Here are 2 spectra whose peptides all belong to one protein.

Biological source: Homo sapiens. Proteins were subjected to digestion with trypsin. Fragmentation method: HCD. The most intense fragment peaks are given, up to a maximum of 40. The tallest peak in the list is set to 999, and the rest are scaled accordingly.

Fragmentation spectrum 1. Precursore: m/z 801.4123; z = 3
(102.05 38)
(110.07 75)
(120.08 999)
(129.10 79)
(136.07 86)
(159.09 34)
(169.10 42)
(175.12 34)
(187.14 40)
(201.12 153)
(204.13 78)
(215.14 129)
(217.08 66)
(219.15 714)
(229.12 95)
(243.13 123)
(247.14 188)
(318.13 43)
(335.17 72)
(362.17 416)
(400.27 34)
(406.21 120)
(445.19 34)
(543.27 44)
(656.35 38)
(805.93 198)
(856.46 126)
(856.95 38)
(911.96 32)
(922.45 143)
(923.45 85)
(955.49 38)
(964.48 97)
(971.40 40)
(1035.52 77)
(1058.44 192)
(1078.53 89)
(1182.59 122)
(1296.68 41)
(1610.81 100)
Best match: FVDLSETPAFIFLHELHAMGK (firm)
Annotated peaks:
immonium E: 102.05
immonium H: 110.07
immonium F: 120.08
y1-H2O: 129.10
int(PA): 169.10
int(LS): 201.12
y2: 204.13
int(EL-CO): 215.14
int(SE): 217.08
a2: 219.15
int(DL): 229.12
int(EL): 243.13
b2: 247.14
int(SET): 318.13
y3: 335.17
b3: 362.17
y4: 406.21
int(DLSE): 445.19
y5: 543.27
y6: 656.35
y14²⁺: 805.93
y15²⁺: 856.46
y16-H2O²⁺: 911.96
y8: 922.45
y17-H2O²⁺: 955.49
y17²⁺: 964.48
y9: 1035.52
y19²⁺: 1078.53
y10: 1182.59
y14: 1610.81

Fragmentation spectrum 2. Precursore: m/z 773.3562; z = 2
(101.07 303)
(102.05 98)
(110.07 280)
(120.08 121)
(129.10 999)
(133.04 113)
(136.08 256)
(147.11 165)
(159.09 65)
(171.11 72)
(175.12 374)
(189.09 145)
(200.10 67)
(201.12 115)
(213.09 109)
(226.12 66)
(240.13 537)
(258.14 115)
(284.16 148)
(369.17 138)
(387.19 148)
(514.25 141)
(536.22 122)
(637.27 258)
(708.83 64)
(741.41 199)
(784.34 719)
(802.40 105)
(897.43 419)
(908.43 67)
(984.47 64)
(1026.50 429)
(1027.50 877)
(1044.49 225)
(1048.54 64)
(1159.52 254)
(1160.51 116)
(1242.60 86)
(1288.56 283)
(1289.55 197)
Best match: EKEDFIFTC(+57.02)NSR (firm)
Annotated peaks:
a1: 102.05
immonium F: 120.08
immonium C(cam): 133.04
y1: 175.12
b2-H2O: 240.13
b2: 258.14
b3-H2O: 369.17
b3: 387.19
y4: 536.22
y5: 637.27
y11²⁺: 708.83
y6: 784.34
y7: 897.43
y8: 1044.49
y9: 1159.52
y10: 1288.56

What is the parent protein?
Coiled-coil domain-containing protein 146 (CCDC146, Q8IYE0).

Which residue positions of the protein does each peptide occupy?
FVDLSETPAFIFLHELHAMGK (38-58), EKEDFIFTCNSR (843-854).

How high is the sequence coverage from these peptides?
Of the 955 residues in the protein, the peptides cover 33, or 3%.